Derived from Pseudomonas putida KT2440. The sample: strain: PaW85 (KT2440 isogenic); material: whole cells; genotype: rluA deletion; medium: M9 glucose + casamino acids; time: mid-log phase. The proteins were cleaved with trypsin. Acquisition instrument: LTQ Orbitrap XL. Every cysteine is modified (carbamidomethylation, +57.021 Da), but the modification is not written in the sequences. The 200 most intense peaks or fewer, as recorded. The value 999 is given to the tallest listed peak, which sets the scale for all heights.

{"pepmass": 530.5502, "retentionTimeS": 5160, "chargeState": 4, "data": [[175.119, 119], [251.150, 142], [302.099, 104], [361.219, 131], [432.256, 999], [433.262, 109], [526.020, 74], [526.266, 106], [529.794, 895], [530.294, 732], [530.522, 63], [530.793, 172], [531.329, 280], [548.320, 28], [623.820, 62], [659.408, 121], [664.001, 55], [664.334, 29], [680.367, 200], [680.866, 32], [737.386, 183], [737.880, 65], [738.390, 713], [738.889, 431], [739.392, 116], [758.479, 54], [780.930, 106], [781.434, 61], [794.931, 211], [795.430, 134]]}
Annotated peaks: y1 175.119 | y3 361.219 | y4 432.256 | b2 251.150 | b13++ 738.390 | b14++ 794.931 | y4 isotope 433.262 | b13++ isotope 738.889 | b13++ 2nd isotope 739.392 | b14++ isotope 795.430
Proposed sequence: LHNLKQVERADGNLVAVSR
Certainty: 90%
Formula: C90H155N31O28
Precursor error: +2.8 ppm
Matched intensity: 48%
Bonds covered: 6 of 18
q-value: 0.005
Species: Pseudomonas putida